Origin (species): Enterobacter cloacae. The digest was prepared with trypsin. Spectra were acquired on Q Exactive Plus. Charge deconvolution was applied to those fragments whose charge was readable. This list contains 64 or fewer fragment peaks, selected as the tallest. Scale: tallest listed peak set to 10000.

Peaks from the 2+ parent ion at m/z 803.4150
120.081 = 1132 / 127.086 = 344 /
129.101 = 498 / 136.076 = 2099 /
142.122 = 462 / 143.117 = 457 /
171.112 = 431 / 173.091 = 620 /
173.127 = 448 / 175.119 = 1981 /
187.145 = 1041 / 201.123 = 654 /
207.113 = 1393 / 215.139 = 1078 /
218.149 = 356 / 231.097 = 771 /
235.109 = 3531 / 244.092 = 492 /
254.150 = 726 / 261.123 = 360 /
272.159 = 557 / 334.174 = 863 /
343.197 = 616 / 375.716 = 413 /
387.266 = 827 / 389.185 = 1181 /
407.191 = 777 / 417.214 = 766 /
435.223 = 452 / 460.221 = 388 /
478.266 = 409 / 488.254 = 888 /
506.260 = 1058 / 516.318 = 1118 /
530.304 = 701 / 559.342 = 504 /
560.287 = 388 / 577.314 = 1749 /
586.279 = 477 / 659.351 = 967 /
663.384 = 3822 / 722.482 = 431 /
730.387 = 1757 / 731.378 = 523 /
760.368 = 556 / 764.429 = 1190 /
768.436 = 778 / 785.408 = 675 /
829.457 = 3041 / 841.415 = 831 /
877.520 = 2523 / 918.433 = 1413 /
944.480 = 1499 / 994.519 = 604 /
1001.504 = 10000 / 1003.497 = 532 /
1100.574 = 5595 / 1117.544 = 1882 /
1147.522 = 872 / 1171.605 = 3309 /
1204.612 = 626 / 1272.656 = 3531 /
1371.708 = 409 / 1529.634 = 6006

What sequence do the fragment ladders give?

Since the precursor at m/z 803.4150 has charge 2+, its neutral mass is 1604.815 Da.

The y series goes from the C-terminus, and its starting value is water plus a proton (19.018):
y1 175.119: +156.101 = R
y? 530.304: +355.185 = an unresolved gap
y? 659.351: +129.047 = E
y? 730.387: +71.036 = A
y? 829.457: +99.070 = V
y? 944.480: +115.023 = D
y? 1001.504: +57.024 = G
y? 1100.574: +99.070 = V
y? 1171.605: +71.031 = A
y? 1272.656: +101.051 = T
y? 1371.708: +99.052 = V
Spacing between the final y ion and MH+: 234.11 = maybe A + Y, or F + S, or H + P; order not shown

b series, N-terminal end first, starting from the mass of a proton (1.007):
b2 235.109: +234.102 = maybe A + Y, or F + S, or H + P; order not shown
b3 334.174: +99.065 = V
b4 435.223: +101.049 = T
b5 506.260: +71.037 = A

These steps get as far as {234.102}VTAVGDVAE{355.185}R, leaving the gaps open.

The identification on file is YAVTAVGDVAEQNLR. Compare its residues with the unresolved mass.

234.102: YA, 234.100 by calculation
355.185: QNL, 355.186 by calculation
Its calculated mass is 1604.816 Da, and the precursor gives 1604.815.

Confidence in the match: near certain
Explained peaks:
immonium Y: 136.08
internal AV-CO: 143.12
internal AV: 171.11
internal TA: 173.09
internal VT-CO: 173.13
y1: 175.12
internal VT: 201.12
a2: 207.11
b2: 235.11
internal AVT-H2O: 254.15
internal AVT: 272.16
b3: 334.17
internal AVTA: 343.20
b4-H2O: 417.21
b4: 435.22
a5: 478.27
b5-H2O: 488.25
b5: 506.26
y4: 530.30
y5: 659.35
y6: 730.39
y7: 829.46
y8: 944.48
y9: 1001.50
y10: 1100.57
y11: 1171.61
y12: 1272.66
y13: 1371.71